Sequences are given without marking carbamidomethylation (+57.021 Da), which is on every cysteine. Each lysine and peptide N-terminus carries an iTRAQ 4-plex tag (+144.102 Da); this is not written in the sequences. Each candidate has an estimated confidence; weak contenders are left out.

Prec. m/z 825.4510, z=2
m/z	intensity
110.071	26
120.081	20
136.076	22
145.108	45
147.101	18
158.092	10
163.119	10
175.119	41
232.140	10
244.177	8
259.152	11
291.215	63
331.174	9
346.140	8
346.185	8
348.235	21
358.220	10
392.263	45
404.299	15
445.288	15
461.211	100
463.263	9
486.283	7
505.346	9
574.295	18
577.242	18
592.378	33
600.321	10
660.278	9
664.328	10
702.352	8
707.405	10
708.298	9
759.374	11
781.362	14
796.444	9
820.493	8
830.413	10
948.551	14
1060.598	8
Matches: {"NSDIQGALDSITK": "99%"}
PTMs: only the fixed ones | Elemental formula: C64[13C]6H120N18[15N]2O25 | Bonds covered: 12 of 12 | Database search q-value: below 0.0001 | Protein match: Laminin subunit beta-1 (Lamb1, P02469) | Species: Mus musculus | Measured neutral mass: 1648.887 Da | Stretches of unproven order: none
Peaks accounted for:
145.11 intact tag
259.15 b1
291.22 y1
346.19 b2
392.26 y2
461.21 b3
505.35 y3
574.30 b4
592.38 y4
702.35 b5
707.41 y5
759.37 b6
820.49 y6
830.41 b7
948.55 y8

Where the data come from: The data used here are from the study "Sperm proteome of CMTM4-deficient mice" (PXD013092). This sample is of Mus musculus origin. Sample conditions: material: sperm; itraq mix: Cmtm4 knockout and wild type. Proteolysis: trypsin. The instrument was Q Exactive.